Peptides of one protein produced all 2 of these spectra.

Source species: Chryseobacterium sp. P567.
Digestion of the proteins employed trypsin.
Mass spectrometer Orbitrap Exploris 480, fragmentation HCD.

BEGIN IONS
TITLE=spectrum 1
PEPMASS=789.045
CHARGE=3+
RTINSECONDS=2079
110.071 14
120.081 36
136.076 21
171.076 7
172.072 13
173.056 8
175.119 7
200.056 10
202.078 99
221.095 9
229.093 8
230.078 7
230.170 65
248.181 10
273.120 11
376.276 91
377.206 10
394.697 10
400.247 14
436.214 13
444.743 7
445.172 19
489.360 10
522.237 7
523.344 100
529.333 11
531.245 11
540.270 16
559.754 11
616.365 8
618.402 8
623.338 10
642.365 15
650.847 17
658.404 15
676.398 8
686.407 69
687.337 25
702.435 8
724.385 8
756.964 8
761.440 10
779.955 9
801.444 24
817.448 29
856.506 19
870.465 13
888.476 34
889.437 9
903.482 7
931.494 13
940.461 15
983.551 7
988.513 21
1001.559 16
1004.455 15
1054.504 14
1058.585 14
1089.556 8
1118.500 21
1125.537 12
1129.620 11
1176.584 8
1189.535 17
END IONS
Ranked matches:
1. (tmt)-M(ox)YFTTN(deam)GGASTGNMYFK(tmt) (firm, 99%)
Fragment annotation: [(523.344, "y2+"), (376.276, "y1+"), (686.407, "y3+"), (230.170, "cleaved tag"), (120.081, "imm(F)"), (817.448, "y4+"), (687.337, "b3+"), (988.513, "y6+"), (136.076, "imm(Y)"), (1118.500, "b8+"), (1189.535, "b9+"), (540.270, "b2+"), (940.461, "b6-CH4SO+"), (1004.455, "b6+"), (1054.504, "b8-CH4SO+"), (172.072, "internal GN"), (931.494, "y5+"), (1125.537, "b9-CH4SO+"), (273.120, "internal TGN"), (377.206, "b1+"), (623.338, "b3-CH4SO+"), (889.437, "b5+"), (1089.556, "y7+"), (173.056, "internal N(deam)G"), (1176.584, "y8+"), (724.385, "b4-CH4SO+"), (230.078, "internal N(deam)GG")]

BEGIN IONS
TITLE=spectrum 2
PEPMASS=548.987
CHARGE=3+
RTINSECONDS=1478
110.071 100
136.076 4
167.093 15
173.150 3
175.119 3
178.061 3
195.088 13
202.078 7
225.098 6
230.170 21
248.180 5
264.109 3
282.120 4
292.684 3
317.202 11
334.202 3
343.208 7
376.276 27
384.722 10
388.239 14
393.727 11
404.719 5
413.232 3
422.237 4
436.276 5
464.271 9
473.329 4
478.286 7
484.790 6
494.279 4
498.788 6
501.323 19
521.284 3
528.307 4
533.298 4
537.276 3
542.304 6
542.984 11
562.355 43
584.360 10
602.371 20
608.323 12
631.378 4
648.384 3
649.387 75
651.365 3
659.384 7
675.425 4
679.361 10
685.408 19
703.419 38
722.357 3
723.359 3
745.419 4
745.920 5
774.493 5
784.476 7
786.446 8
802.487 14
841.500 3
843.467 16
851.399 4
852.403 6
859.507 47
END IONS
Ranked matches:
1. (tmt)-SAITTVGHSWK(tmt) (firm, 99%)
Fragment annotation: [(110.071, "imm(H)"), (649.387, "y3+"), (859.507, "b7+"), (562.355, "y2+"), (703.419, "b5+"), (376.276, "y1+"), (230.170, "cleaved tag"), (602.371, "b4+"), (501.323, "b3+"), (685.408, "b5-H2O+"), (843.467, "y5+"), (167.093, "internal GH-CO"), (802.487, "b6+"), (388.239, "b2+"), (195.088, "internal GH"), (542.984, "p-H2O+++"), (317.202, "b1+"), (393.727, "y4++"), (384.722, "y4-H2O++"), (584.360, "b4-H2O+"), (786.446, "y4+"), (784.476, "b6-H2O+"), (225.098, "internal HS"), (542.304, "b9++"), (498.788, "b8++"), (774.493, "a6+"), (675.425, "a5+"), (631.378, "y3-H2O+"), (282.120, "internal GHS"), (533.298, "b9-H2O++"), (473.329, "a3+"), (422.237, "y5++"), (264.109, "internal GHS-H2O"), (413.232, "y5-H2O++"), (841.500, "b7-H2O+")]

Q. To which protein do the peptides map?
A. T9SS type A sorting domain-containing protein (EU348_08870, A0A411DLN1, Chryseobacterium indologenes).

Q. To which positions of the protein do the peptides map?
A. SAITTVGHSWK (280-290), MYFTTNGGASTGNMYFK (312-328).

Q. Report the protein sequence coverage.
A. The peptides cover 28 of the 430 residues, i.e. 7%.